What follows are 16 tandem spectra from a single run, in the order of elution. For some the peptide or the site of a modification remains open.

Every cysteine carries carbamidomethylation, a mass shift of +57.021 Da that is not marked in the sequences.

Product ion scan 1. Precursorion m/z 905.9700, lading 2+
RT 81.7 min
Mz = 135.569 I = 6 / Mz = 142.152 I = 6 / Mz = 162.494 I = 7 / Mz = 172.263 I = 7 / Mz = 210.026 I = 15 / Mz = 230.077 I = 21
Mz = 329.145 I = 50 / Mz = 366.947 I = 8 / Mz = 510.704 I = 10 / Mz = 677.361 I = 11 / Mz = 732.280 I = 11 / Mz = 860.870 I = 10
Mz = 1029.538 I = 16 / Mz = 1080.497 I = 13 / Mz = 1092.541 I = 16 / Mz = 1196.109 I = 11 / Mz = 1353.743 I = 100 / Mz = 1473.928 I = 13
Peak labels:
1029.538: y9
1353.743: y12 +PQV
677.361: y12(2+)
230.077: b2 +ND
329.145: b3 +V
Match: NDVQPQVAVNQPTIMR picked at isotope +1 [high, 85%]
Chemical formula: C76H128N24O25S | Intensity explained: 60% | Bond coverage: 4 of 15 | Neutral mass: 1809.925 Da (M+1 peak)

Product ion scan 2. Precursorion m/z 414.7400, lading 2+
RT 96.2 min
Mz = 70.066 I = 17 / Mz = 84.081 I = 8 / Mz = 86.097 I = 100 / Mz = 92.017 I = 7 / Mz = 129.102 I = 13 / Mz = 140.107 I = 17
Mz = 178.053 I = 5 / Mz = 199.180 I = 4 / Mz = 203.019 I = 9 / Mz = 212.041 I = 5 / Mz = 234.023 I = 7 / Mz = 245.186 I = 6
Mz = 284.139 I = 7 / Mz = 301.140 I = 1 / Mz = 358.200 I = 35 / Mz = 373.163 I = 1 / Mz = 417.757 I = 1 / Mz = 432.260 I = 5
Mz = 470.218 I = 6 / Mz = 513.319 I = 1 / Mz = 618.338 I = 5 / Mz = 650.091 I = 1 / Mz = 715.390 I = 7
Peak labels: -
Match: unknown
Neutral mass: 827.465 Da

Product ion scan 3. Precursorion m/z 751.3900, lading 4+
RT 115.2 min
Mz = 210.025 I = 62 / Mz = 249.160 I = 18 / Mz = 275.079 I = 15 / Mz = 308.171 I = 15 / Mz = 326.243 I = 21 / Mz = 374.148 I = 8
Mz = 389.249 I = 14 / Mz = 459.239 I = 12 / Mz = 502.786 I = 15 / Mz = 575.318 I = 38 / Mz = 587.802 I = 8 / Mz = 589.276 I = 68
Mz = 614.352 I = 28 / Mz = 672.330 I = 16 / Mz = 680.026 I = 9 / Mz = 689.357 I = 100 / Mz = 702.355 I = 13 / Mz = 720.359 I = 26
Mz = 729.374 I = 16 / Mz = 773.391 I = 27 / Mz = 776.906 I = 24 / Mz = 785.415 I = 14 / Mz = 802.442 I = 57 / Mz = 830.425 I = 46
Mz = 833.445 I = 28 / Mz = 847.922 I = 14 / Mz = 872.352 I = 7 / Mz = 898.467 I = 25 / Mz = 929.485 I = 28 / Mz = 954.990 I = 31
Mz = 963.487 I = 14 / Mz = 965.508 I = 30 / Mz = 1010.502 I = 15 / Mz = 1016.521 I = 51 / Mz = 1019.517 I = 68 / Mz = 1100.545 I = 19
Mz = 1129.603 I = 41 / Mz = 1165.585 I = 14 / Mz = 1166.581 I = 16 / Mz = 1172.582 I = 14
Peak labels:
389.249: y3 +TIR
575.318: y5 +GE
689.357: y6 +N
802.442: y7 +L
965.508: y8 +Y
963.487: y25(3+)
308.171: b3 +LGH
587.802: b11(2+)
720.359: b13(2+) +QH
776.906: b14(2+) +I
833.445: b15(2+) +I
954.990: b17(2+) +EN
1100.545: b19(2+) +QY
672.330: y6-NH3
785.415: y7-NH3
773.391: y13-NH3(2+)
1010.502: b18-NH3(2+)
Match: LGHPHEYGALVQHIIENQYLNGETIR picked at isotope +1 [high, 85%]
Chemical formula: C134H205N39O40 | Intensity explained: 44% | Bond coverage: 12 of 25 | Neutral mass: 3001.531 Da (M+1 peak)

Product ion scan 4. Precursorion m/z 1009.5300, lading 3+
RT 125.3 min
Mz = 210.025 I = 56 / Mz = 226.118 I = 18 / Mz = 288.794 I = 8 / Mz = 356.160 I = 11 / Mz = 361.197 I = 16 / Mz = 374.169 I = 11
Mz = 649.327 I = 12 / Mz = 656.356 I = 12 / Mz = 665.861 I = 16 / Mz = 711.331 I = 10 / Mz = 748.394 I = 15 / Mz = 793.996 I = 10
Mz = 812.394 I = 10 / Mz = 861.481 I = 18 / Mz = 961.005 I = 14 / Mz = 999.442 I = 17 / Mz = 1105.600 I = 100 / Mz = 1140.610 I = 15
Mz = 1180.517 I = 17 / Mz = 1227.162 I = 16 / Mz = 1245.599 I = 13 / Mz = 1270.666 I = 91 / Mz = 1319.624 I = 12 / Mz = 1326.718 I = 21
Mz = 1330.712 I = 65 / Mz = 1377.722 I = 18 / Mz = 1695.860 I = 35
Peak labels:
649.327: y6
748.394: y7 +V
861.481: y8 +I
1105.600: y10 +PF
1330.712: y12 +PQ
665.861: y12(2+)
1326.718: y24(2+)
374.169: b4
1695.860: b16
961.005: b18(2+) +PQ
356.160: b4-H2O
226.118: internal PQ
Match: GSQTLSNDENLRVPIAPQPFIVSSVSNR picked at isotope +1 [very low, 25%] / GSQTLSN(+0.98)DENLRVPIAPQPFIVSSVSNR [very low, 20%] / GSQTLSNDEN(+0.98)LRVPIAPQPFIVSSVSNR [very low, 15%]
Either deamidation, or the instrument picked a heavier isotope.
Neutral mass: 3025.568 Da (M+1 peak)

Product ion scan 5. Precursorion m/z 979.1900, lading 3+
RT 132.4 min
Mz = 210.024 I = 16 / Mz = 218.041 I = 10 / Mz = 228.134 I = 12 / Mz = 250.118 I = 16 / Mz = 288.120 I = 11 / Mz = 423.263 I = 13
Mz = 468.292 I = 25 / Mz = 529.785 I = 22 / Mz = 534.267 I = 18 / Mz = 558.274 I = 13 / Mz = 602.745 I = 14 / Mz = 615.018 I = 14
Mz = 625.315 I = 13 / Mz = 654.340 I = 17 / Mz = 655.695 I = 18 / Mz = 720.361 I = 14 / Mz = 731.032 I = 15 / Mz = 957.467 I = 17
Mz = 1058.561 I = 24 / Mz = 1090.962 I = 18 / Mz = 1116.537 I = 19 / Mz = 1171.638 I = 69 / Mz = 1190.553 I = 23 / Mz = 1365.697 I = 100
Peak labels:
957.467: y8
1365.697: y12
1058.561: b9
529.785: b9(2+)
1171.638: b10 +L
Match: LCHLHQIVGLPTSLPTPLYVANEYAK picked at isotope +1 [low, 60%]
Neutral mass: 2934.548 Da (M+1 peak)

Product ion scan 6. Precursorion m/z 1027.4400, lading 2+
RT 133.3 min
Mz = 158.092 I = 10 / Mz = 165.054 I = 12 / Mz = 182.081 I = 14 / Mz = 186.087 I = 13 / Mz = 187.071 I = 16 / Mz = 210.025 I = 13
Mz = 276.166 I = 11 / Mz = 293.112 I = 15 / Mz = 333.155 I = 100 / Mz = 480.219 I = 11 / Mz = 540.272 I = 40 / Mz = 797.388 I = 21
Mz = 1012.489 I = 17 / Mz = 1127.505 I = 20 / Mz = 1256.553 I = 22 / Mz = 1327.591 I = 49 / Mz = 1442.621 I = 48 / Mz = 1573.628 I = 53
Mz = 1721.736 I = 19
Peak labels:
276.166: y2 +TR
540.272: y4 +TY
797.388: y6 +AW
1012.489: y8 +QS
1127.505: y9 +D
1256.553: y10 +E
1327.591: y11 +A
1442.621: y12 +D
1573.628: y13 +M
186.087: b2 +NA
333.155: b3 +F
480.219: b4 +F
158.092: a2
187.071: internal DA
Match: NAFFMDAEDQSAWTYTR picked at isotope +1 [very high, 99%]
Chemical formula: C91H125N23O30S | Intensity explained: 86% | Bond coverage: 11 of 16 | Neutral mass: 2052.865 Da (M+1 peak)

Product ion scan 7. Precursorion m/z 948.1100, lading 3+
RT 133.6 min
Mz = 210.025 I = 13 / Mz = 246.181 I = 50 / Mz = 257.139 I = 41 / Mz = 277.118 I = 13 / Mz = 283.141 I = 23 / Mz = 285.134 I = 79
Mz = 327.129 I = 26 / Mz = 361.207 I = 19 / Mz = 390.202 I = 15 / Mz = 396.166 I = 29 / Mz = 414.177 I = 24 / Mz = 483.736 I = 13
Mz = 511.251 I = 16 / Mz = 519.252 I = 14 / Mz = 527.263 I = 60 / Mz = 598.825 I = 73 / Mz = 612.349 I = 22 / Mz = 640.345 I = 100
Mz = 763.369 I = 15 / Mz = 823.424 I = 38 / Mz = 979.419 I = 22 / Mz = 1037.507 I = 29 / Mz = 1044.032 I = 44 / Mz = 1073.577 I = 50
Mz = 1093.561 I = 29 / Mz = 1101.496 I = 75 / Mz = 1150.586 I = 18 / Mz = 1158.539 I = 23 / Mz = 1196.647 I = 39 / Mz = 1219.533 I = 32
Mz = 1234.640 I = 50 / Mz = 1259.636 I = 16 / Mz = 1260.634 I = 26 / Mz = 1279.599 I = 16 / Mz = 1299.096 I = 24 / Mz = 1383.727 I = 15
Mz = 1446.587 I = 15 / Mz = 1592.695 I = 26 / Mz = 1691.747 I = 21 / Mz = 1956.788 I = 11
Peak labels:
246.181: y2 +VK
361.207: y3 +D
763.369: y6 +CEI
1219.533: y10
1592.695: y13 +CNV
1691.747: y14 +V
1101.496: y19(2+)
285.134: b2 +HF
414.177: b3 +E
527.263: b4 +L
640.345: b5 +L
483.736: b8(2+) +PND
1037.507: b9 +A
519.252: b9(2+)
1150.586: b10 +I
396.166: b3-H2O
257.139: a2
612.349: a5
277.118: internal FE
327.129: internal PND
390.202: internal FEL
511.251: internal PNDAI
Match: HFELLPNDAIVCNVGHFDCEIDVK picked at isotope +1 [high, 85%]
Chemical formula: C125H189N33O39S2 | Intensity explained: 58% | Bond coverage: 12 of 23 | Neutral mass: 2841.308 Da (M+1 peak)

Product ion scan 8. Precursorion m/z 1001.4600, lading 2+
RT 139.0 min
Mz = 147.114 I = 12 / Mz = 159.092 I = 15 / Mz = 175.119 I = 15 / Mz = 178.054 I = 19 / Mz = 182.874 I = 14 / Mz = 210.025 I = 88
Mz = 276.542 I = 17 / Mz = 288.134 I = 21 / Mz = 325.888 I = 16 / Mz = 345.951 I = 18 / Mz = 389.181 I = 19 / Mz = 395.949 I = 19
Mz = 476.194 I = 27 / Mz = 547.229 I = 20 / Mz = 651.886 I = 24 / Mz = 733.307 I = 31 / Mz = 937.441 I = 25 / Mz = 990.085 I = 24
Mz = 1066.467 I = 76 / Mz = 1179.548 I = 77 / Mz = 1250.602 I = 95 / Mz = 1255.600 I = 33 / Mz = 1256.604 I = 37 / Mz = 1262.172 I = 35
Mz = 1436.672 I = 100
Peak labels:
147.114: y1 +K
937.441: y8
1066.467: y9 +E
1179.548: y10 +L
1250.602: y11 +A
1436.672: y12 +W
288.134: b3-H2O
547.229: b6-H2O
733.307: b7-H2O
159.092: W immonium
Match: ASFAGMWALENTDEVTMK picked at isotope +1 [high, 90%]
Chemical formula: C87H133N21O29S2 | Intensity explained: 54% | Bond coverage: 6 of 17 | Neutral mass: 2000.905 Da (M+1 peak)

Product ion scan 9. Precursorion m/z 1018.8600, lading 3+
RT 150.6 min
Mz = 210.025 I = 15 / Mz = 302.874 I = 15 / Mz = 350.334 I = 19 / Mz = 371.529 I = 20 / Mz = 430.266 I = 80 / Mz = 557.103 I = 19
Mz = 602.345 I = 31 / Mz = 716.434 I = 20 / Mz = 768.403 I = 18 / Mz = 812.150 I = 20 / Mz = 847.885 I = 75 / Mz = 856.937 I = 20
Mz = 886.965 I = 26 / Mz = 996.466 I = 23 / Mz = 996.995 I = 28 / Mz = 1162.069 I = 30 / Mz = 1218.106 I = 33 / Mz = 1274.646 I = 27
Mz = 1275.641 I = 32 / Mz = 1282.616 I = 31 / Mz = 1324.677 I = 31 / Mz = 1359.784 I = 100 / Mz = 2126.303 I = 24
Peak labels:
430.266: y4
602.345: y6 +TA
1359.784: y13
1218.106: y22(2+)
1274.646: y23(2+) +I
847.885: b14(2+)
996.466: b17(2+) +PSI
Match: KFMVINTVSFDHCDPSIFTVLTAPSVK picked at isotope +1 [low, 60%]
Neutral mass: 3053.558 Da (M+1 peak)

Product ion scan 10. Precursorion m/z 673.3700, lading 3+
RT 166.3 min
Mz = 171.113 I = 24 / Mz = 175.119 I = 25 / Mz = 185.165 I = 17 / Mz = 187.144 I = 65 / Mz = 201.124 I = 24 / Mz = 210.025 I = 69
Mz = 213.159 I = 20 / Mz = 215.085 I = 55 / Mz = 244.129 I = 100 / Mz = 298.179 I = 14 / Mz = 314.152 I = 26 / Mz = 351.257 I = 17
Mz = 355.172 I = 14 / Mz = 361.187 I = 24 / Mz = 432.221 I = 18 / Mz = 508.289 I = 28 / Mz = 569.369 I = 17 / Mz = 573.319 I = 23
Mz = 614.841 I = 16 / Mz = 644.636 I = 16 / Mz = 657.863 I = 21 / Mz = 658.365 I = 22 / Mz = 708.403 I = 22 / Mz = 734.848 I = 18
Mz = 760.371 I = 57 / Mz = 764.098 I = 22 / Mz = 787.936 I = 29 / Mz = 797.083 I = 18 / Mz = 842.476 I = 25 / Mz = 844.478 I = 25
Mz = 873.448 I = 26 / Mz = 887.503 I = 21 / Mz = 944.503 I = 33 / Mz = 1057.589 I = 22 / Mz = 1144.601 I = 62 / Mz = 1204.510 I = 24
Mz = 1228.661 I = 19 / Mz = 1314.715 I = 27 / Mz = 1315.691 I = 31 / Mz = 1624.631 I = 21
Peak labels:
175.119: y1 +R
508.289: y4 +LGY
760.371: y6 +HD
873.448: y7 +L
944.503: y8 +A
1057.589: y9 +L
1144.601: y10 +S
1314.715: y12 +AV
657.863: y12(2+)
887.503: y16(2+)
244.129: b3 +SGV
361.187: internal VNF
658.365: y12(2+) isotope
Match: SGVVNFVAVSLALHDLGYR picked at isotope +1 [high, 95%]
Chemical formula: C92H145N25O26 | Intensity explained: 40% | Bond coverage: 9 of 18 | Neutral mass: 2017.088 Da (M+1 peak)

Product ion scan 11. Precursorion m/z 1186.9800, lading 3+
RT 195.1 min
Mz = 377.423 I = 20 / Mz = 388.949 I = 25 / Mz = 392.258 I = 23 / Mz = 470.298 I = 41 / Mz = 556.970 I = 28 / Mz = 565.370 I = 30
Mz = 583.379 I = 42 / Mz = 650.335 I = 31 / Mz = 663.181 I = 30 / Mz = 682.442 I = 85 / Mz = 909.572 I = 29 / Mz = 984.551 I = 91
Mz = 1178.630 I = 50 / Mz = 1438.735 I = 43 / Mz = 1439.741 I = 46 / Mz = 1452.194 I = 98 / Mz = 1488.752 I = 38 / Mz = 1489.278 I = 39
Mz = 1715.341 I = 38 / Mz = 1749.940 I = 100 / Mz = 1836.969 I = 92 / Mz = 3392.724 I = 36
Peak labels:
984.551: y9
1178.630: y11 +GH
1749.940: y16
1836.969: y17 +S
1438.735: y26(2+)
470.298: b4
583.379: b5 +L
682.442: b6 +V
565.370: b5-H2O
Match: LLDKLVGEYLESTFISPTFLIGHPQIMSPLAK picked at isotope +1 [low, 60%]
Neutral mass: 3557.918 Da (M+1 peak)

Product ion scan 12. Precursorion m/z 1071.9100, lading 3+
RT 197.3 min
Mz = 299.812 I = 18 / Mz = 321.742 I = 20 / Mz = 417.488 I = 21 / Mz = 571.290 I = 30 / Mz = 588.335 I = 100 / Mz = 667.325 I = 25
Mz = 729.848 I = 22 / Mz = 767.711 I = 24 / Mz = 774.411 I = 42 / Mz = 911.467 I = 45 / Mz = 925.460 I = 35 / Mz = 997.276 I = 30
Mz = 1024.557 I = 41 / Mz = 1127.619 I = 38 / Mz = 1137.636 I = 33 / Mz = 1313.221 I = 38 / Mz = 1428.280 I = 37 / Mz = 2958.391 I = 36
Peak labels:
588.335: y6
774.411: y7 +W
911.467: y8 +H
1024.557: y9 +I
1137.636: y10 +L
1313.221: y23(2+)
925.460: b16(2+)
Match: ESIEESLSNLKVEYLDLLLIHWPGSSLK picked at isotope +1 [high, 90%]
Chemical formula: C147H234N34O46 | Intensity explained: 53% | Bond coverage: 7 of 27 | Neutral mass: 3212.708 Da (M+1 peak)

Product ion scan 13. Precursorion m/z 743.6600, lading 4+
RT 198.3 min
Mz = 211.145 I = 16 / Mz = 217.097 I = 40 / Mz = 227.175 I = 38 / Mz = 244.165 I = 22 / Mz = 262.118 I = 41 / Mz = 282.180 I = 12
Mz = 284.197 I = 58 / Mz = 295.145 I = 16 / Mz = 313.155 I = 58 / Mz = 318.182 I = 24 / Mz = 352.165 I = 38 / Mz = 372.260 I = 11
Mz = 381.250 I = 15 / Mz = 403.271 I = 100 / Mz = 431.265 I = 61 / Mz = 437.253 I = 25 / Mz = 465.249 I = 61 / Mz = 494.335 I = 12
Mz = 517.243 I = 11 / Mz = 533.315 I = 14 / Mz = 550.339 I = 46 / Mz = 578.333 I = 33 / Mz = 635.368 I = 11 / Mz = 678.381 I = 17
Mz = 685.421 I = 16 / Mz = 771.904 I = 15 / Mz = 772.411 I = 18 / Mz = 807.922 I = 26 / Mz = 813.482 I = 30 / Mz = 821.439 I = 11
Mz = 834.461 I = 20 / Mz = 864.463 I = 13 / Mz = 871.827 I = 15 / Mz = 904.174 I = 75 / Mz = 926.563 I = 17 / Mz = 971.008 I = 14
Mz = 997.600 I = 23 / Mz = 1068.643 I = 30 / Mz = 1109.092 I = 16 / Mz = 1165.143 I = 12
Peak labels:
244.165: y2 +PK
372.260: y3 +K
685.421: y6 +ELA
813.482: y7 +Q
926.563: y8 +I
997.600: y9 +A
1068.643: y10 +A
971.008: y18(2+)
1165.143: y21(2+) +LFK
262.118: b2 +FN
771.904: b14-NH3(2+)
282.180: internal PLA
284.197: internal LAV
381.250: internal PLAV
431.265: internal AVLF
494.335: internal PLAVL
772.411: b14-NH3(2+) isotope
Match: FNPLAVLFKDVISDDEVAAIQELAKPK picked at isotope +1 [high, 90%]
Chemical formula: C137H220N32O41 | Intensity explained: 36% | Bond coverage: 10 of 26 | Neutral mass: 2970.611 Da (M+1 peak)

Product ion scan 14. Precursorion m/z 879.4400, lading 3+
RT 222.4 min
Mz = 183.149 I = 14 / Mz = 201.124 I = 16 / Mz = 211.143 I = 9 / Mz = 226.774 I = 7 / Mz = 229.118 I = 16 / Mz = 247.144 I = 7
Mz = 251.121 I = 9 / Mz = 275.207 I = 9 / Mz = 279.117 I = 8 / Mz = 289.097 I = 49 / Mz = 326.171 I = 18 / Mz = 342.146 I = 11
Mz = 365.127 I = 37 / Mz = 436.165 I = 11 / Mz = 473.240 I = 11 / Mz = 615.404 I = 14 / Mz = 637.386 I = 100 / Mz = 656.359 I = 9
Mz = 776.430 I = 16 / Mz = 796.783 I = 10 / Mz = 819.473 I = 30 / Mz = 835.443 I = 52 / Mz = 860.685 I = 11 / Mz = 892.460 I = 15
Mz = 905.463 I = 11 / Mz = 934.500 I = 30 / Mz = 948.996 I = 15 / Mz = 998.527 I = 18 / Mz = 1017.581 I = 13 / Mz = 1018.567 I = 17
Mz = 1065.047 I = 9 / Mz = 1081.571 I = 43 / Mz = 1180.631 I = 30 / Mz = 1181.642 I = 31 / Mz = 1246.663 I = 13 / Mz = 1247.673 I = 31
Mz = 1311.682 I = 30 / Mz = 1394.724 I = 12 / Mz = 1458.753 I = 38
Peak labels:
275.207: y2 +KK
819.473: y7
934.500: y8 +D
1081.571: y9 +F
1180.631: y10 +V
1311.682: y11 +M
1458.753: y12 +F
892.460: y15(2+) +DPI
948.996: y16(2+) +L
998.527: y17(2+) +V
365.127: b3 +GFC
1247.673: y11-CH4SO
326.171: internal LDP
436.165: internal FCQ
473.240: internal DPIF
1181.642: y10 isotope
Match: GFCQFVLDPIFMVFDAVM(+15.99)NIKK picked at isotope +1 [high, 85%] / GFCQ(+0.98)FVLDPIFMVFDAVM(+15.99)NIKK [very low, 10%]
Either deamidation, or the instrument picked a heavier isotope.
Chemical formula: C123H187N27O31S3 | Intensity explained: 48% | Bond coverage: 11 of 21 | Neutral mass: 2635.298 Da (M+1 peak)

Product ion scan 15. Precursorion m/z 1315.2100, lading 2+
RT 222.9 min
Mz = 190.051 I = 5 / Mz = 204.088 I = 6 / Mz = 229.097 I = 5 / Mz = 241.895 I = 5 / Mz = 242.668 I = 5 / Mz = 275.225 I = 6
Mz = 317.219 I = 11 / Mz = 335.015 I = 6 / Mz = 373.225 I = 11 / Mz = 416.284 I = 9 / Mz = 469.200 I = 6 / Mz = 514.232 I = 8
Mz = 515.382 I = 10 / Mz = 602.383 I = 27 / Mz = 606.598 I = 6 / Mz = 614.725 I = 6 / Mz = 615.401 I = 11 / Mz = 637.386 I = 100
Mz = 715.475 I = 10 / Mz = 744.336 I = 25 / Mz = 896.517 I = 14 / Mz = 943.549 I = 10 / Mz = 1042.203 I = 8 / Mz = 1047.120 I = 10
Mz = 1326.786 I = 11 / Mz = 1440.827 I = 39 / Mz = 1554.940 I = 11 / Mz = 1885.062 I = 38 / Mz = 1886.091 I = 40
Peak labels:
317.219: y3 +AVK
416.284: y4 +V
602.383: y6 +SV
715.475: y7 +I
1326.786: y13
1440.827: y14 +N
1885.062: y18
744.336: b7
Match: VMGINNDPSFLNLAENAIISVVAVK picked at isotope +1 [high, 90%]
Chemical formula: C117H194N30O36S | Intensity explained: 37% | Bond coverage: 7 of 24 | Neutral mass: 2628.405 Da (M+1 peak)

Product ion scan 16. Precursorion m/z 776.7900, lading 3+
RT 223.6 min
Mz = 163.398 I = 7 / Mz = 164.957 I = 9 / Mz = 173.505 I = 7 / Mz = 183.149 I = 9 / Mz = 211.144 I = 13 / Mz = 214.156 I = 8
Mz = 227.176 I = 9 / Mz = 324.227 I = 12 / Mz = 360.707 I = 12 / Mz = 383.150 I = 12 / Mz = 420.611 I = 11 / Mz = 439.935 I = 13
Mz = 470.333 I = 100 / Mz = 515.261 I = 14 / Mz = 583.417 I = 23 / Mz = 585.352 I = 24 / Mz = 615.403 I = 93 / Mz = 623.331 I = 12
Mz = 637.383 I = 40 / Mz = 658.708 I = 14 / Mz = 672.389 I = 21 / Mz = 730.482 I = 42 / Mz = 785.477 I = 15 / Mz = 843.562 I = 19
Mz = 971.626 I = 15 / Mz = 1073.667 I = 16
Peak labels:
470.333: y4
583.417: y5 +L
730.482: y6 +F
843.562: y7 +I
971.626: y8 +Q
214.156: a2
324.227: internal LPL
Match: QLETNSVSVAILTQIFLPLIK picked at isotope +1 [moderate, 80%] / QLETN(+0.98)SVSVAILTQIFLPLIK [very low, 5%]
Either deamidation, or the instrument picked a heavier isotope.
Neutral mass: 2327.348 Da (M+1 peak)

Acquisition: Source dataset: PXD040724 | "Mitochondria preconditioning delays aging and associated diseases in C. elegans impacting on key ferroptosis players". Sample source (organism): Caenorhabditis elegans. Sample conditions: material: whole worms; extract: tryptic digest of worm lysate. Proteolysis: trypsin. Data acquired on Q Exactive.